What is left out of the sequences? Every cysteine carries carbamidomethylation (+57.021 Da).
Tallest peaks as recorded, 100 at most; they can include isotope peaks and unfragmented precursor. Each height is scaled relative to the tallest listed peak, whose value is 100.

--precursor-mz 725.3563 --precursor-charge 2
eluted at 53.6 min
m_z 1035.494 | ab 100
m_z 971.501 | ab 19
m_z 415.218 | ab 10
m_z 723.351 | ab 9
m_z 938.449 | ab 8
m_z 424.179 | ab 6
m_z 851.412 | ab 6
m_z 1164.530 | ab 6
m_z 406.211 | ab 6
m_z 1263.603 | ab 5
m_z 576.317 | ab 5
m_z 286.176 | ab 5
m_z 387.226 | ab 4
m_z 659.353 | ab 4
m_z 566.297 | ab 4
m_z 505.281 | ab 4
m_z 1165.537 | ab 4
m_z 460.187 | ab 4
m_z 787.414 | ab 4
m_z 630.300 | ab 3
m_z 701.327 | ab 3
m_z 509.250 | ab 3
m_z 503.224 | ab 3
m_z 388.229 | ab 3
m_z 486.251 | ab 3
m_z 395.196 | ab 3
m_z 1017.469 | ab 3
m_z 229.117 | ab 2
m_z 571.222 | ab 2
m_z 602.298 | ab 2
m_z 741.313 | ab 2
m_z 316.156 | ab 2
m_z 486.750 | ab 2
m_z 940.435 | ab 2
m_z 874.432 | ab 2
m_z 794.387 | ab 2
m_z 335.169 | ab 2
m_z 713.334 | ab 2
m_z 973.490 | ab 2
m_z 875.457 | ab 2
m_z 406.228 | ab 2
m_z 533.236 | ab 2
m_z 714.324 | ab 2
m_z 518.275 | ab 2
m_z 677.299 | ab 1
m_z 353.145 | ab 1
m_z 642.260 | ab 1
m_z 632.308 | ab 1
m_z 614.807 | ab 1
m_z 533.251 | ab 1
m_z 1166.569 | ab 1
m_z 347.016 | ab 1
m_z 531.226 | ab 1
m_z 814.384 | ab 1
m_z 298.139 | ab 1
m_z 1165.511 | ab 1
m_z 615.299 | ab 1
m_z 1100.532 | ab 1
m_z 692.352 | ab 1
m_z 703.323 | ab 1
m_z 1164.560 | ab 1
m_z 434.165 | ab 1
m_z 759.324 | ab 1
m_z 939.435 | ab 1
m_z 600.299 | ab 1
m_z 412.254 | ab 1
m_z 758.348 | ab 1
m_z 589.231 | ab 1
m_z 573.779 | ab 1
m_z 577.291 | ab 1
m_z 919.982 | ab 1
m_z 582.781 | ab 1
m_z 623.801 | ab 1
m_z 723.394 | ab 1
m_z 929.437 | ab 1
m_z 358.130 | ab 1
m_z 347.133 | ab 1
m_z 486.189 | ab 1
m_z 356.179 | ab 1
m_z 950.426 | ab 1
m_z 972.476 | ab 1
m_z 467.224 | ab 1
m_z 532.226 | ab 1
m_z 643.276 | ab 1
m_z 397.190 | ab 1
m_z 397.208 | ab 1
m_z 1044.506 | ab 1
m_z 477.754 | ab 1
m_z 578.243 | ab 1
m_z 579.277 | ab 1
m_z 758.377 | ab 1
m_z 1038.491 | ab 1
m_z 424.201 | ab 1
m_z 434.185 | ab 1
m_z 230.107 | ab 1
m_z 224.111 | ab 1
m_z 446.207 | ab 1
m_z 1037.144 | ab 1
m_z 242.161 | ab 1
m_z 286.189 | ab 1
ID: SVVEPSGAM(+15.99)AVAGMK (99%)
Monoisotopic mass: 1448.7003 Da; Matched intensity: 67%; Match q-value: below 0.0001; From protein: Threonine dehydratase, mitochondrial (SPBC1677.03c, O94634); Stretches of unproven order: S1-V2, G13-K15
Fragment assignments: 335.169 y(3); 406.211 y(4); 505.281 y(5); 576.317 y(6); 723.351 y(7); 794.387 y(8); 851.412 y(9); 938.449 y(10); 1035.494 y(11); 1164.530 y(12); 582.781 y(12)^2; 1263.603 y(13); 632.308 y(13)^2; 286.176 b(3); 415.218 b(4); 1044.506 b(11); 659.353 y(7)-CH4SO; 787.414 y(9)-CH4SO; 971.501 y(11)-CH4SO; 509.250 y(11)-H2O^2; 1100.532 y(12)-CH4SO; 623.801 y(13)-NH3^2; 397.208 b(4)-H2O; 387.226 a(4); 229.117 int(VE); 460.187 int(PSGAM(+15.99)); 531.226 int(PSGAM(+15.99)A); 532.226 int(PSGAM(+15.99)A) M+1; 1165.537 y(12) M+1

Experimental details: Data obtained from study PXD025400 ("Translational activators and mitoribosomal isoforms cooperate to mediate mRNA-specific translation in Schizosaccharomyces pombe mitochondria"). Sample source (organism): Schizosaccharomyces pombe 927. Sample conditions: material: mitochondria; extract: anti-cMyc immunoprecipitate. Proteins were digested with trypsin. MS/MS acquired on timsTOF Pro.